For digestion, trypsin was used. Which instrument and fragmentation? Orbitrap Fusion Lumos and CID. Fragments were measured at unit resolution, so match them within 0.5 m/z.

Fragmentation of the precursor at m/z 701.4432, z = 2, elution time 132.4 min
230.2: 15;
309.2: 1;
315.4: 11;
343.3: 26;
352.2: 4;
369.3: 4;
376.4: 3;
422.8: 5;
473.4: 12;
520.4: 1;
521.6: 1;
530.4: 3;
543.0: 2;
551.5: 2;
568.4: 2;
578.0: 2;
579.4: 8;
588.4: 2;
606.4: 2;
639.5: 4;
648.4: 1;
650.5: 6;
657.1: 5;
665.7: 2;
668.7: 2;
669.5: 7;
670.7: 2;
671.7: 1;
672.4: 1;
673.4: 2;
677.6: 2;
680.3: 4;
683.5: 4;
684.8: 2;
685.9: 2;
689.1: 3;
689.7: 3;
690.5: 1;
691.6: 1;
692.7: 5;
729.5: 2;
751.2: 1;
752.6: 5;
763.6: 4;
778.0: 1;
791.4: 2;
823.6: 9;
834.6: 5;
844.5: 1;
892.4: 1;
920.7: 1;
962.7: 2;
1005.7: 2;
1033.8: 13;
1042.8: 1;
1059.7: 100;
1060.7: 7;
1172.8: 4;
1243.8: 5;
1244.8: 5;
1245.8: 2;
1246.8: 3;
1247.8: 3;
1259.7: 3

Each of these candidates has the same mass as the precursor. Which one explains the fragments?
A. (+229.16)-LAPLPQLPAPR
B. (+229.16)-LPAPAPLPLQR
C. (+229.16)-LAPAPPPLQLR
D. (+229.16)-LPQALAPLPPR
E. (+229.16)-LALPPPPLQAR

D, sequence (+229.16)-LPQALAPLPPR. Matching the b and y ions to the spectrum gives 5 for A, 4 for B, 3 for C, 15 for D and 4 for E.

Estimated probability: 99%
Explained peaks: 369.3 (y3); 579.4 (y5); 650.5 (y6); 763.6 (y7); 834.6 (y8); 962.7 (y9); 1059.7 (y10); 530.4 (y10++); 343.3 (b1); 568.4 (b3); 639.5 (b4); 752.6 (b5); 823.6 (b6); 1033.8 (b8); 352.2 (y3-NH3); 315.4 (a1); 692.7 (prec-H2O++); 1060.7 (y10 iso1)